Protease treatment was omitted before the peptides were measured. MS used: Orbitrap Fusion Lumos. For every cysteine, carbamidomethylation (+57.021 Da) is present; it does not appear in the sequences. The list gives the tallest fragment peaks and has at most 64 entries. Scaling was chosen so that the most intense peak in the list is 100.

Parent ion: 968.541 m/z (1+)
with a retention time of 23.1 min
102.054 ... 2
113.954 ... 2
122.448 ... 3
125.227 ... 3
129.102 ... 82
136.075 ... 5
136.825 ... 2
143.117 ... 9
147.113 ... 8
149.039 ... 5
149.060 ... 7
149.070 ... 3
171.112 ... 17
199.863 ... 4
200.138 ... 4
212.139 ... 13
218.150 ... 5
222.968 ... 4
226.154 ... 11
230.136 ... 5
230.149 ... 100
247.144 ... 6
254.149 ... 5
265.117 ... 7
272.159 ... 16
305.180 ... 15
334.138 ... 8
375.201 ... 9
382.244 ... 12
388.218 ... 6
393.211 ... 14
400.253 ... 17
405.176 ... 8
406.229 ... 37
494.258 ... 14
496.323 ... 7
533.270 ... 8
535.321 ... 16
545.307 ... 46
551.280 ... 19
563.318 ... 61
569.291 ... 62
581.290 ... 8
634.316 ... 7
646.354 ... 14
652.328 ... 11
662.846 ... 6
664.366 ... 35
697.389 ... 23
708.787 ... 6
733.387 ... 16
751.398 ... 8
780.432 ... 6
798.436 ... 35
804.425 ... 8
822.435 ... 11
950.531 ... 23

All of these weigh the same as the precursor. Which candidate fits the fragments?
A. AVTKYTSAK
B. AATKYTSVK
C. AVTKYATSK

Chosen: A (AVTKYTSAK).

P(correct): 99%
Matched peaks: 230.149 -> internal TK; 129.102 -> y1-H2O; 569.291 -> y5; 563.318 -> b5; 545.307 -> b5-H2O; 406.229 -> y4; 798.436 -> y7; 664.366 -> b6; 697.389 -> y6; 950.531 -> precursor-H2O; 551.280 -> y5-H2O; 171.112 -> b2; 400.253 -> b4; 733.387 -> b7-H2O; 272.159 -> b3; 535.321 -> a5; 305.180 -> y3; 393.211 -> internal TKY; 646.354 -> b6-H2O; 494.258 -> internal TKYT; 212.139 -> internal TK-H2O; 382.244 -> b4-H2O; 822.435 -> b8; 375.201 -> internal TKY-H2O; 143.117 -> a2; 804.425 -> b8-H2O; 751.398 -> b7; 147.113 -> y1; 265.117 -> internal YT; 780.432 -> y7-H2O; 388.218 -> y4-H2O; 136.075 -> imm. Y; 218.150 -> y2; 200.138 -> y2-H2O